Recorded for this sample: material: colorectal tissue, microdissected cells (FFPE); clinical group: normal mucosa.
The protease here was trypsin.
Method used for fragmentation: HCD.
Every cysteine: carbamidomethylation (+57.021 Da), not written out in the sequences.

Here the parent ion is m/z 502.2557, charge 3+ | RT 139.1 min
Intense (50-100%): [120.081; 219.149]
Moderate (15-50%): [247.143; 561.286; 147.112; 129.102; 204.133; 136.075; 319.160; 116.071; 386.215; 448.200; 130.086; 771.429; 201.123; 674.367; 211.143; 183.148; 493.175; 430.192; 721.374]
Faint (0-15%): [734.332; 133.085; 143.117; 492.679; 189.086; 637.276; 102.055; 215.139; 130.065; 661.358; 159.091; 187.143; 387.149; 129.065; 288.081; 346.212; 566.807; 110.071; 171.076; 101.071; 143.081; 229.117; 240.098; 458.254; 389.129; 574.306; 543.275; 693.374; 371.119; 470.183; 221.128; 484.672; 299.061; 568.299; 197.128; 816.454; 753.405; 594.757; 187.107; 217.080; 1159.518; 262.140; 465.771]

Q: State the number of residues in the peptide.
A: It has 14 residues.

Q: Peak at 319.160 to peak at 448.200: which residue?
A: The gap comes to 129.040. The residue that fits is glutamate (E), residue mass 129.043.

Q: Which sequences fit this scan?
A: FVVDGDTPLIEN[Deamidated]GK - near certain, 99%

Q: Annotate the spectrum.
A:
- 147.112: y1
- 204.133: y2
- 319.160: y3
- 448.200: y4
- 561.286: y5
- 674.367: y6
- 771.429: y7
- 386.215: y7^2+
- 247.143: b2
- 346.212: b3
- 734.332: b7
- 129.102: y1-H2O
- 130.086: y1-NH3
- 187.107: y2-NH3
- 430.192: y4-H2O
- 543.275: y5-H2O
- 753.405: y7-H2O
- 219.149: a2
- 183.148: internal PL-CO
- 189.086: internal DT-CO
- 211.143: internal PL
- 217.080: internal DT
- 288.081: internal DGD
- 387.149: internal VDGD
- 389.129: internal DGDT
- 568.299: internal PLIEN[Deamidated]
- 102.055: imm. E
- 120.081: imm. F

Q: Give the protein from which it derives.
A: Unconventional myosin-Id (MYO1D, O94832), residues 282 to 295.

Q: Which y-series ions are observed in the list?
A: y1, y2, y3, y4, y5, y6 and y7.

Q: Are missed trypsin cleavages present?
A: It has none.

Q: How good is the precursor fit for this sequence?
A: Against the calculated m/z of 502.2558, the error is -0.3 ppm.